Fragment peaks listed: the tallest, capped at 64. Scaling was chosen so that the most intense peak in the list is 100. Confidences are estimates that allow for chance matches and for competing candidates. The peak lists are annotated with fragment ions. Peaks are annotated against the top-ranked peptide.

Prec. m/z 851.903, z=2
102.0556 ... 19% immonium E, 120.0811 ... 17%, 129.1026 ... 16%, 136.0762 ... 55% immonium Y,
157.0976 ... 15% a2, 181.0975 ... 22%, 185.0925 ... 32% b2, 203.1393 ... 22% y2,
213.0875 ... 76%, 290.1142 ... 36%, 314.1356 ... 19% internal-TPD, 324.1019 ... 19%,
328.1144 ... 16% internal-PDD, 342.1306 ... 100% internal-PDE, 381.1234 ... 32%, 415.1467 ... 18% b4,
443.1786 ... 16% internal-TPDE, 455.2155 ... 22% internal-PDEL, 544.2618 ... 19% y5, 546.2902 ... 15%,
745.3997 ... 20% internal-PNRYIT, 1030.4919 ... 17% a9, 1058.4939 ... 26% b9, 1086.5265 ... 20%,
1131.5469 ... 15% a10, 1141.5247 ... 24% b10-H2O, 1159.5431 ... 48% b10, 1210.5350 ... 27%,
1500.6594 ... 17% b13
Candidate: SPDDPNRYITPDELA (confidence 0.90)
Mods: none | Matched intensity: 65% | Bonds covered: 5 of 14 | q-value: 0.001 | Measured neutral mass: 1701.791 Da | Order taken from the database: S1-P2, P5-I9, P11-E13, L14-A15

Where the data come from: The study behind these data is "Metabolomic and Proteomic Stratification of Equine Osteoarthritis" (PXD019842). The sample material stems from Equus caballus. Recorded for this sample: material: synovial fluid; extract: ProteoMiner depleted. Protein cleavage by trypsin. MS/MS acquired on Q Exactive.